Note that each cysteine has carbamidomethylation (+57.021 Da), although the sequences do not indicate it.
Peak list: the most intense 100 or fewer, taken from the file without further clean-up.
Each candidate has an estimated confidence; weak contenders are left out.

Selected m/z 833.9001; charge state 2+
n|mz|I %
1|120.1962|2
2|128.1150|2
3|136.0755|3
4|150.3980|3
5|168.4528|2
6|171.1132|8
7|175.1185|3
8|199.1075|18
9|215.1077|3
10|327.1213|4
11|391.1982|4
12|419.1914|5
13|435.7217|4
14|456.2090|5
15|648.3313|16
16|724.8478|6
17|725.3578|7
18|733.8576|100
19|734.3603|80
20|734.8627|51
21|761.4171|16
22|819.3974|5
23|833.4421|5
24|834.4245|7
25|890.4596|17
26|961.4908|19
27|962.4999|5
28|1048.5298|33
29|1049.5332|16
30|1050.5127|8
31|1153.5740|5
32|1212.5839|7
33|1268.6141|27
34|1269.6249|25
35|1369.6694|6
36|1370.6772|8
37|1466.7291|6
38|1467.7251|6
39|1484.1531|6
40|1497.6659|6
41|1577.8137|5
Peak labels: 175.12 y1; 648.33 y6; 761.42 y7; 890.46 y8; 961.49 y9; 1048.53 y10; 1268.61 y12; 1369.67 y13; 1466.73 y14; 733.86 y14²⁺; 456.21 b5; 724.85 y14-H2O²⁺; 171.11 internal GI; 199.11 internal PT; 419.19 internal PTGY; 136.08 imm Y; 734.36 y14²⁺ iso1; 734.86 y14²⁺ iso2; 962.50 y9 iso1; 1049.53 y10 iso1; 1269.62 y12 iso1; 1370.68 y13 iso1; 1467.73 y14 iso1
Rank 1: AEPTGYSAELSSEGIR
Confidence: 0.99
Alternatives: -
PTMs: none
Mass error: +0.6 ppm
Explained intensity: 85%
Bond coverage: 10 of 15
Measured neutral mass: 1665.786 Da
Order not shown by the fragments: A1-E2, S11-I15

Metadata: Sampled organism(s): Homo sapiens. Which fragmentation method? HCD.